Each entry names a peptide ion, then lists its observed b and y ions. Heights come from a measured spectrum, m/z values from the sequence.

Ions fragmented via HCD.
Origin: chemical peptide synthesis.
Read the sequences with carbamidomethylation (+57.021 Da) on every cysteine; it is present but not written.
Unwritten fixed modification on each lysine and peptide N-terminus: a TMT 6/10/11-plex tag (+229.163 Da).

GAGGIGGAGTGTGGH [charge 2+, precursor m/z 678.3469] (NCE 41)
156.077 100 y1
213.098 43 y2
270.120 25 y3
287.192 11 b1
358.229 16 b2
371.167 11 y4
415.250 13 b3
428.189 13 y5
472.272 36 b4
529.237 5 y6
585.356 25 b5
586.258 6 y7
642.377 22 b6
699.399 31 b7
770.436 25 b8
827.457 16 b9
928.505 10 b10
985.526 7 b11
1086.574 5 b12
1200.617 5 b14

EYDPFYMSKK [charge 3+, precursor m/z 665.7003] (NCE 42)
359.213 44 b1
367.270 1 y2++
376.276 25 y1
410.786 5 y3++
476.307 8 y4++
522.276 16 b2
557.838 9 y5++
631.373 6 y6++
637.303 100 b3
679.899 39 y7++
733.534 3 y2
734.356 6 b4
737.412 3 y8++
818.944 1 y9++
820.566 7 y3
881.424 9 b5
951.606 6 y4
1044.488 5 b6
1114.669 5 y5
1175.528 2 b7
1261.738 1 y6
1358.791 2 y7

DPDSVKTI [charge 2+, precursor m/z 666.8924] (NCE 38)
345.197 100 b1
442.250 2 b2
494.797 1 y7++
550.821 15 b6++
557.277 37 b3
590.407 19 y3
601.345 9 b7++
644.309 11 b4
689.476 4 y4
743.377 11 b5
776.508 30 y5
891.535 3 y6
988.588 55 y7

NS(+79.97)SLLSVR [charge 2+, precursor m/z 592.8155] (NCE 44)
175.119 100 y1
274.187 9 y2
344.213 19 b1
361.219 14 y3
474.303 9 y4
511.211 3 b2
587.388 4 y5
674.420 14 y6
711.328 8 b4
824.412 2 b5

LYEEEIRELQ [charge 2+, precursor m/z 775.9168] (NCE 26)
147.076 16 y1
260.160 8 y2
343.254 44 b1
506.318 19 b2
545.304 7 y4
581.819 25 b7++
635.360 22 b3
646.340 28 b8++
658.388 80 y5
702.882 61 b9++
764.403 31 b4
787.431 25 y6
893.445 100 b5
916.473 26 y7
1006.529 19 b6
1045.516 18 y8
1208.579 61 y9
1404.757 6 b9

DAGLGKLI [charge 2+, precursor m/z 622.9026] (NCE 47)
345.197 100 b1
415.289 9 y6++
416.234 27 b2
473.256 56 b3
500.813 8 b6++
586.340 26 b4
602.444 7 y3
643.361 25 b5
659.465 17 y4
772.549 3 y5
829.571 5 y6
900.608 10 y7